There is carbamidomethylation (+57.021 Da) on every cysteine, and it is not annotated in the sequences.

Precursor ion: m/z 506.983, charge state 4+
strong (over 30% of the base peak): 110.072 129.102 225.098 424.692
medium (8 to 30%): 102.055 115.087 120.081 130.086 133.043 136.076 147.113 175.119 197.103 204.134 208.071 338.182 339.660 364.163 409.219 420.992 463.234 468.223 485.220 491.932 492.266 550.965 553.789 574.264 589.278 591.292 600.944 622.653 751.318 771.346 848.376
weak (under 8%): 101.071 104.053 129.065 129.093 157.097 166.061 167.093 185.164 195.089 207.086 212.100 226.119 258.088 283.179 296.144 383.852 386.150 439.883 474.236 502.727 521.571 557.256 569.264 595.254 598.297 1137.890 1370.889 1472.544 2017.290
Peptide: SHLACHEDKVPCQVCGK
Estimated probability: 99%
Other contenders: none in contention
PTMs: only the fixed ones; Intensity explained: 65%; Cleavages seen: 10 of 16; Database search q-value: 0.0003; From protein: POZ-, AT hook-, and zinc finger-containing protein 1 (PATZ1, Q9HBE1); Residues: 459-475; Order not shown by the fragments: S1-H2, C5-V10
Ion assignments: 147.11 = y1, 204.13 = y2, 364.16 = y3, 463.23 = y4, 591.29 = y5, 751.32 = y6, 848.38 = y7, 424.69 = y7(2+), 600.94 = y15(3+), 225.10 = b2, 338.18 = b3, 409.22 = b4, 589.28 = b10(2+), 521.57 = b13(3+), 129.10 = y1-H2O, 130.09 = y1-NH3, 574.26 = y5-NH3, 207.09 = b2-H2O, 197.10 = a2, 502.73 = p-NH3(4+), 258.09 = PC internal, 386.15 = PCQ internal, 485.22 = VPCQ internal, 101.07 = imm. Q, 102.06 = imm. E, 110.07 = imm. H, 133.04 = imm. C(cam)

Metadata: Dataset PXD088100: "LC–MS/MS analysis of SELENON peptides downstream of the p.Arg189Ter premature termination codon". Sample organism: Homo sapiens. Experimental condition: strain: HEK293; material: cultured cells; genotype: expressing wild-type SELENON (FLAG-tagged); treatment: sodium selenite; dose: 1 µM; extract: whole-cell lysate, gel-separated. Protein cleavage by trypsin. Run on Q Exactive, fragmented with HCD.